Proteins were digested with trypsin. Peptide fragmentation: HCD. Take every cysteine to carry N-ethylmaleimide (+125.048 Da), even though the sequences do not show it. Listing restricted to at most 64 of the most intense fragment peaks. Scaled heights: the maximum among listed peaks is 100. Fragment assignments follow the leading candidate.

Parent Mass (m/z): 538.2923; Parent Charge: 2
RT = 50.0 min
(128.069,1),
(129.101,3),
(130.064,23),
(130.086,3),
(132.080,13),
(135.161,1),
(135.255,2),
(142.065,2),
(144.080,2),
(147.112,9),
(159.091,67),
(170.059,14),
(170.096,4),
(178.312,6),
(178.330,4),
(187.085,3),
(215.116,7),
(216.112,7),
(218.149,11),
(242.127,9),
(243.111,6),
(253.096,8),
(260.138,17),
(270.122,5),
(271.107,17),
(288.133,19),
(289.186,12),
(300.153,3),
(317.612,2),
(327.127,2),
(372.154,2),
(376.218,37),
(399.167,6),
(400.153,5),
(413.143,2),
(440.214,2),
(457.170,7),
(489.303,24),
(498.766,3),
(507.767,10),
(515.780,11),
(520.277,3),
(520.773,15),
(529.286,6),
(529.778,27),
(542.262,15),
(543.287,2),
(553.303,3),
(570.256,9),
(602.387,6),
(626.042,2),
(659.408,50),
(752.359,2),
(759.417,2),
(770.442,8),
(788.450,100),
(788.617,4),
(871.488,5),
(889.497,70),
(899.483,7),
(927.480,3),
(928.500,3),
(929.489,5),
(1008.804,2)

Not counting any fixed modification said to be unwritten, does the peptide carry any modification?
No, none to report.

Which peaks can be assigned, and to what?
147.112	y1
218.149	y2
289.186	y3
376.218	y4
489.303	y5
602.387	y6
659.408	y7
788.450	y8
889.497	y9
288.133	b2
129.101	y1-H2O
130.086	y1-NH3
770.442	y8-H2O
871.488	y9-H2O
270.122	b2-H2O
399.167	b3-H2O
260.138	a2
529.286	parent-H2O²⁺
529.778	parent-NH3²⁺
300.153	internal EGL
159.091	Imm-W

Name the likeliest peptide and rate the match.
WTEGLISAAK
ID confidence: 99%

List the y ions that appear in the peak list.
y1, y2, y3, y4, y5, y6, y7, y8 and y9.

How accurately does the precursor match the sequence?
The error is -0.8 ppm, given a calculated m/z of 538.2928.